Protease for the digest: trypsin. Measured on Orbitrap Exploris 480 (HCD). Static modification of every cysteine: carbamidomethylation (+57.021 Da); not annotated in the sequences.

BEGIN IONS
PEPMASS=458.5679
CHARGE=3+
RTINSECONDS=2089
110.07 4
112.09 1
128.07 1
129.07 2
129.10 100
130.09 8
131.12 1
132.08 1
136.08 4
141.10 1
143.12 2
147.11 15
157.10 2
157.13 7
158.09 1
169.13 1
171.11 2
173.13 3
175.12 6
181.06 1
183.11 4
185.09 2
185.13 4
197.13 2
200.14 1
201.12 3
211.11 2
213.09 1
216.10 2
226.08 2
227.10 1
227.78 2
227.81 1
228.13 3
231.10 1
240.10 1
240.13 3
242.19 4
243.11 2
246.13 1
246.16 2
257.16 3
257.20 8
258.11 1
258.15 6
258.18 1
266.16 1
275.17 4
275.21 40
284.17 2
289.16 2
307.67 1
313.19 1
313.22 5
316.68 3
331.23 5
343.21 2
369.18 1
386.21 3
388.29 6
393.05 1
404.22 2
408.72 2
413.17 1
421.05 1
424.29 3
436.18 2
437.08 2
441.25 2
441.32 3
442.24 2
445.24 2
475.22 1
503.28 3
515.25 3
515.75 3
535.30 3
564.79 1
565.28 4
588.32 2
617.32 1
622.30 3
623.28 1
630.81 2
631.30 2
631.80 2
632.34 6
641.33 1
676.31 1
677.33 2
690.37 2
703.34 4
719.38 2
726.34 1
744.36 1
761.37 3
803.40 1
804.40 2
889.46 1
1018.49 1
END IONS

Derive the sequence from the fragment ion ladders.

Precursor neutral mass is 1372.682 Da (m/z 458.5679, charge state 3+).

Series: y; read from: C-terminus; start: water plus a proton (19.018):
y1 147.11: +128.09 = K
y2 275.17: +128.06 = Q
y3 404.22: +129.05 = E
y4 503.28: +99.06 = V
y6 761.37: +258.09 = possibly E + E
y7 889.46: +128.09 = K
y8 1018.49: +129.03 = E
Last y ion to MH+: 355.20 = a stretch that the mass alone does not identify

Reading, N- to C-terminus: [gap 355.20]EK[gap 258.09]VEQK (unresolved stretches are given as masses).

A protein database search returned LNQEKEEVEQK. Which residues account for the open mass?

LNQ accounts for the 355.20 gap (calc. 355.186).
EE accounts for the 258.09 gap (calc. 258.085).
Calculated mass 1372.683 Da; observed 1372.682 Da.

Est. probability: 99%
Fragment ions: {"147.11": "y1", "275.17": "y2", "404.22": "y3", "503.28": "y4", "761.37": "y6", "889.46": "y7", "445.24": "y7++", "1018.49": "y8", "630.81": "y10++", "228.13": "b2", "129.10": "y1-H2O", "130.09": "y1-NH3", "257.16": "y2-H2O", "258.15": "y2-NH3", "386.21": "y3-H2O", "564.79": "y9-H2O++", "565.28": "y9-NH3++", "622.30": "y10-NH3++", "211.11": "b2-NH3", "200.14": "a2"}